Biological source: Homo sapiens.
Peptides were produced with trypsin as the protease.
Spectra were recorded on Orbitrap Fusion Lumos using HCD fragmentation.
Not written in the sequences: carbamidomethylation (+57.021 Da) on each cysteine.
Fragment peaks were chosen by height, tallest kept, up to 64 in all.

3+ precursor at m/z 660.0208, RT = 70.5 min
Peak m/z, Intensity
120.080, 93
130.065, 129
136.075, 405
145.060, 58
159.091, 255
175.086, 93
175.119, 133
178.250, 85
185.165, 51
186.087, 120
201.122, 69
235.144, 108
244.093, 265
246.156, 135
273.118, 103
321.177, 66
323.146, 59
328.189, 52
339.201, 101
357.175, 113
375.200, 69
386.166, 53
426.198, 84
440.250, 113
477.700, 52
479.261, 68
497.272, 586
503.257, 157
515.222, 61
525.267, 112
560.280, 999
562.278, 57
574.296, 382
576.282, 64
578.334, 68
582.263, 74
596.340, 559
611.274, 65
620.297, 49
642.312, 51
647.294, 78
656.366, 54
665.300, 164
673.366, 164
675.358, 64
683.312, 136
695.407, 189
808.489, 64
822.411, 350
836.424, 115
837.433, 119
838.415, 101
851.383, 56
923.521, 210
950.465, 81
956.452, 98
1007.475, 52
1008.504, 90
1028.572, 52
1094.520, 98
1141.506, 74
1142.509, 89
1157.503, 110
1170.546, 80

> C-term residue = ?
Arginine, symbol R.

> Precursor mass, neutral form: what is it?
1977.041 Da. Working: subtract the proton mass 1.00728 from the m/z, then multiply by 3.

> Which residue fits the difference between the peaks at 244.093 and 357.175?
The step is 113.082; leucine or isoleucine (L/I) has residue mass 113.084 and matches it.

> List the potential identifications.
DQLSVLENGVDIVVGTPGR(+10) (confident, 99%)

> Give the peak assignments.
244.093 b2; 328.189 VDI internal; 339.201 y3; 357.175 b3; 386.166 NGVD internal; 426.198 b4-18; 440.250 y4; 479.261 y5-18; 497.272 y5; 525.267 b5-18; 578.334 y6-18; 596.340 y6; 656.366 b6; 695.407 y7; 808.489 y8; 923.521 y9; 956.452 b9; 1170.546 b11